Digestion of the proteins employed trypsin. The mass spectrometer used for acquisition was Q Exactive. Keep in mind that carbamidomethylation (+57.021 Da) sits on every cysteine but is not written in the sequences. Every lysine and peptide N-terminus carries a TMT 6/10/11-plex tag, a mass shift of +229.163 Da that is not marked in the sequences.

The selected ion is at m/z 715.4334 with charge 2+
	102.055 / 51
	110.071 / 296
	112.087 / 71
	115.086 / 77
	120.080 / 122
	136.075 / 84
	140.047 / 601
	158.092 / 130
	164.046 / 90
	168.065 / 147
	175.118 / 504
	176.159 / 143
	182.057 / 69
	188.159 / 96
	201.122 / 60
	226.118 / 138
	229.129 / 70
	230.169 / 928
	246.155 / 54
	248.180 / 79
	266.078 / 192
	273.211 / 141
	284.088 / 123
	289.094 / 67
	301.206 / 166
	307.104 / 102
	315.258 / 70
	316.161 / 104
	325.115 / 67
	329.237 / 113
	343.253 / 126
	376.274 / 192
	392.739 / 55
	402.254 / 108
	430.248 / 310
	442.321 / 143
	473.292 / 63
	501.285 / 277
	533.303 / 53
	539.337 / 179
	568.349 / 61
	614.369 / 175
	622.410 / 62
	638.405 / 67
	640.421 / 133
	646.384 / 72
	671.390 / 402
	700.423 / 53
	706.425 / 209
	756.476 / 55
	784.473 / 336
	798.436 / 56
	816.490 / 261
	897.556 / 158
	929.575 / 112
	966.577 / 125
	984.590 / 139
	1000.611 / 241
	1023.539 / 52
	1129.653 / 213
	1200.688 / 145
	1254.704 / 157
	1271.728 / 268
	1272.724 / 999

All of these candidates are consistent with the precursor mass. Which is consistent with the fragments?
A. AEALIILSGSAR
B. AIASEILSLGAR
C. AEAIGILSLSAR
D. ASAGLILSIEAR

The answer is AEAIGILSLSAR, option C. Matching the b and y ions to the spectrum gives 10 for A, 4 for B, 16 for C and 4 for D.

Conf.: secure, 99%
Marked peaks: 175.118 [y1] | 246.155 [y2] | 533.303 [y5] | 646.384 [y6] | 816.490 [y8] | 929.575 [y9] | 1000.611 [y10] | 1129.653 [y11] | 301.206 [b1] | 430.248 [b2] | 501.285 [b3] | 614.369 [b4] | 671.390 [b5] | 784.473 [b6] | 897.556 [b7] | 984.590 [b8] | 158.092 [y1-NH3] | 229.129 [y2-NH3] | 316.161 [y3-NH3] | 966.577 [b8-H2O] | 273.211 [a1] | 402.254 [a2] | 473.292 [a3] | 756.476 [a6] | 706.425 [precursor-H2O 2+] | 201.122 [int. LS] | 102.055 [immonium E] | 112.087 [immonium R-NH3] | 230.169 [intact tag]